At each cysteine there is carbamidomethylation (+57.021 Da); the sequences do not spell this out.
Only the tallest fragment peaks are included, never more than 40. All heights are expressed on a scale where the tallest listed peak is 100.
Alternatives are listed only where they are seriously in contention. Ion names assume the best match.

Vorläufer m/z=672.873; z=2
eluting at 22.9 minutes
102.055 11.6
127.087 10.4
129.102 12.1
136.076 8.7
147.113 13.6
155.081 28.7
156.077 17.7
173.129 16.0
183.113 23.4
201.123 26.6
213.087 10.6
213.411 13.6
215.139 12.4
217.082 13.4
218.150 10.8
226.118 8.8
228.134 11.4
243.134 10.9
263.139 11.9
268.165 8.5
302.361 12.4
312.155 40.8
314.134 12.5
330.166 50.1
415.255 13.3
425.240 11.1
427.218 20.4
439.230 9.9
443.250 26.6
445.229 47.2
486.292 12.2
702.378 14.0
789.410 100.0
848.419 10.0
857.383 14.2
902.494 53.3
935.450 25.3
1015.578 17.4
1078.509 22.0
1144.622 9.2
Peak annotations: y1 +K at 147.113, y2 +A at 218.150, y6 at 702.378, y7 +S at 789.410, y8 +I at 902.494, y9 +L at 1015.578, y10 +E at 1144.622, b2 +LS at 201.123, b3 +E at 330.166, b4 +L at 443.250, y1-H2O at 129.102, b2-H2O at 183.113, b3-H2O at 312.155, b4-H2O at 425.240, a2 at 173.129, a4 at 415.255, EL-CO internal at 215.139, SE internal at 217.082, QV internal at 228.134, EL internal at 243.134, imm(E) at 102.055
Leading candidate: LSELISEQQVAK
Probability correct: 99%
Close rivals: none found
Monoisotopic mass: 1343.7296 Da | Matched intensity: 62% | Bond coverage: 7 of 11 | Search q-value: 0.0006 | Observed mass: 1343.731 Da | Stretches of unproven order: L1-S2, E7-V10

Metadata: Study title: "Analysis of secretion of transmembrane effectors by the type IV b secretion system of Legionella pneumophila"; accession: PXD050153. The sample analysed here came from Legionella pneumophila. Protease used: trypsin. Precursors were fragmented using HCD; instrument: Q Exactive.